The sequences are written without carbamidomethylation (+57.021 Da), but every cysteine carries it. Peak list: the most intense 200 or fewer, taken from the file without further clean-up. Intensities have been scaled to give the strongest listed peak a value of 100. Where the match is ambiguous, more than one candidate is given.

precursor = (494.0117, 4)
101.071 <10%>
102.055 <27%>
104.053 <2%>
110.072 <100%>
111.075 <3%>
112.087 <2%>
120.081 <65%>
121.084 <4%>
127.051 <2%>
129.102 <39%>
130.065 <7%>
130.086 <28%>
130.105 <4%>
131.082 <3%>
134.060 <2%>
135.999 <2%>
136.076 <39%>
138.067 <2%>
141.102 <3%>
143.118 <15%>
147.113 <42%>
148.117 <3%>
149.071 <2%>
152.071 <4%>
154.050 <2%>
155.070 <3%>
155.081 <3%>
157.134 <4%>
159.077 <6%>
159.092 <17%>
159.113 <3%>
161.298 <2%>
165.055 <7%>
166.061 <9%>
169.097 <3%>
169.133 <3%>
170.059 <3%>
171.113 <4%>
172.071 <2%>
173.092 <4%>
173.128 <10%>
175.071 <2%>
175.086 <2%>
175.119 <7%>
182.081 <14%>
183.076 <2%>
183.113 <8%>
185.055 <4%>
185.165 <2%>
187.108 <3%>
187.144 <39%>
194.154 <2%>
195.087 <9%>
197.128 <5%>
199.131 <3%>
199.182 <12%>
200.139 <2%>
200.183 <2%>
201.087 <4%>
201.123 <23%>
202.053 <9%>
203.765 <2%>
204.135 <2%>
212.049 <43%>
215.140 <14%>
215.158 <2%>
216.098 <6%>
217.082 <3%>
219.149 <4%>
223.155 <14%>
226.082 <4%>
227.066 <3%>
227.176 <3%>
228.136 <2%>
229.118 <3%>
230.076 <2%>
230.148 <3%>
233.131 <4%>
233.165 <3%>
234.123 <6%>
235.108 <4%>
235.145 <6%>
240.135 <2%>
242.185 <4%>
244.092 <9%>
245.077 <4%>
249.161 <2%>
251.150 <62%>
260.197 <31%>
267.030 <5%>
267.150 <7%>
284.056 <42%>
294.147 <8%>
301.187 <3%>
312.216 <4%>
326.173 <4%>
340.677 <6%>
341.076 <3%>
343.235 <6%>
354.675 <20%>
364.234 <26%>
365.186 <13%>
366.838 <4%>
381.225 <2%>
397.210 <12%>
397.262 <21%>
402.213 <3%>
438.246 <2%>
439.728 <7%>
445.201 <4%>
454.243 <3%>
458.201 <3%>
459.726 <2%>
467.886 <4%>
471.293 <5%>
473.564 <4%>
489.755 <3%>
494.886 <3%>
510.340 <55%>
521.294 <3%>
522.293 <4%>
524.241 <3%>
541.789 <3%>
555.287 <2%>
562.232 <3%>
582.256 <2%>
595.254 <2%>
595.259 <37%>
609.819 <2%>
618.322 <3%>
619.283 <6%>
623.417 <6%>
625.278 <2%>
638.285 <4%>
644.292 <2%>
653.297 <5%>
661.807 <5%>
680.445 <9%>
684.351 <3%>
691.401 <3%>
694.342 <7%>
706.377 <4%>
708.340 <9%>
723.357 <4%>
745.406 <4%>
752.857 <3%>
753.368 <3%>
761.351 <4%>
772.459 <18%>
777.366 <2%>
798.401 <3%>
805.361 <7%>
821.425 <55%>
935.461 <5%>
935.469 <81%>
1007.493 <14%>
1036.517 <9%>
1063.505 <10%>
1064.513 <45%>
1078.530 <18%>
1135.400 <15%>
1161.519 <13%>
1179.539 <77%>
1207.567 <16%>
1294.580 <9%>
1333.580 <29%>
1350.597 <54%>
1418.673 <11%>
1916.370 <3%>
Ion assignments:
147.113,y1
260.197,y2
199.131,y3(2+)
510.340,y4
312.216,y5(2+)
680.445,y6
195.087,b2
595.259,b5
708.340,b6
354.675,b6(2+)
821.425,b7
935.469,b8
1064.513,b9
1179.539,b10
1350.597,b12
129.102,y1-H2O
130.086,y1-NH3
242.185,y2-H2O
402.213,b7-H2O(2+)
459.726,b8-NH3(2+)
524.241,b9-NH3(2+)
1161.519,b10-H2O
638.285,b11-H2O(2+)
1333.580,b12-NH3
1036.517,a9
489.755,prec-NH3(4+)
143.118,int(GI-CO)
171.113,int(GI)
172.071,int(NG)
199.182,int(LI-CO)
200.139,int(IN-CO)
201.123,int(DL-CO)
216.098,int(NE-CO)
217.082,int(ED-CO)
223.155,int(LH-CO)
226.082,int(NE-H2O)
227.066,int(ED-H2O)
227.176,int(LI)
228.136,int(IN)
229.118,int(DL)
230.076,int(DN)
244.092,int(NE)
245.077,int(ED)
251.150,int(LH)
364.234,int(ILH)
458.201,int(GERD)
102.055,imm E
110.072,imm H
112.087,imm R-NH3
111.075,imm H iso1
130.105,y1-H2O iso1
148.117,y1 iso1
200.183,int(LI-CO) iso1
Call: HGERDLINEDNGILHLK - almost certain
Modifications: none
Calculated mass: 1972.0126 Da
Explained intensity: 56%
Cleavages seen: 13 of 16
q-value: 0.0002
Protein: Melanoma cell adhesion molecule b isoform X1 (mcamb, A0A8M2B4F9)
Position in protein: 294-310

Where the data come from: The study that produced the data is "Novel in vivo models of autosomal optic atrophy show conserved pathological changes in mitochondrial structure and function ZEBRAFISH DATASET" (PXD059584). The origin of the sample is Danio rerio. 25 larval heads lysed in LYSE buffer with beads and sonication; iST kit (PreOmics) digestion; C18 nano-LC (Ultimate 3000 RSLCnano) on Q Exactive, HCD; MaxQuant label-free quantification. Sample conditions: material: larval heads. The sample was digested using trypsin. The instrument in this experiment was Q Exactive. Multiply charged fragments may be listed at their singly charged m/z, since the data were charge-deconvoluted.